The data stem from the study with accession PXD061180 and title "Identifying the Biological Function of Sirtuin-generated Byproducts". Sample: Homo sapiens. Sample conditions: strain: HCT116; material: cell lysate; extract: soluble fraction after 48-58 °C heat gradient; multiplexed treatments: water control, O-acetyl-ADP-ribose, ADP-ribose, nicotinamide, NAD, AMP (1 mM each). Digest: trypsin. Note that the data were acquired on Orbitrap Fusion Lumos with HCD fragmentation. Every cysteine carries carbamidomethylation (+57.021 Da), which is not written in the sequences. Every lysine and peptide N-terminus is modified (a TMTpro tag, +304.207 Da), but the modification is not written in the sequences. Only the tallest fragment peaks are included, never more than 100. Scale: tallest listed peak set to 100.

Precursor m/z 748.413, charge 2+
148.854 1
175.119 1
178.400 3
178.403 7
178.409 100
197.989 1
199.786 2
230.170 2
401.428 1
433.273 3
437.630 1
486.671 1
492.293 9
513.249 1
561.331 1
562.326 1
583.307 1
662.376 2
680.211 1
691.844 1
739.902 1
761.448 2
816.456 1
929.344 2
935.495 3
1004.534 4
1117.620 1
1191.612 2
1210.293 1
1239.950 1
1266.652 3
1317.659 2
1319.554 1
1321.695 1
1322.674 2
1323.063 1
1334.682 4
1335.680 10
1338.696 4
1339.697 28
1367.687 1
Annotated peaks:
* 175.119 = y1 +R
* 492.293 = y4 +LFG
* 935.495 = y8
* 433.273 = b1 +Q
* 561.331 = b2 +Q
* 662.376 = b3 +T
* 761.448 = b4 +V
* 1004.534 = b6 +QD
* 1117.620 = b7 +L
* 739.902 = p-NH3^2+
Sequence: QQTVQDLFGR
Assignment confidence: fairly high
Mods: only the fixed ones | Molecular formula: C59[13C]7H107N17[15N]2O20 | Calculated monoisotopic mass: 1494.8115 Da | Cleavages seen: 7 of 9 | Protein's organism: Homo sapiens | Precursor neutral mass: 1494.811 Da | Peptide ends: one end was not made by the enzyme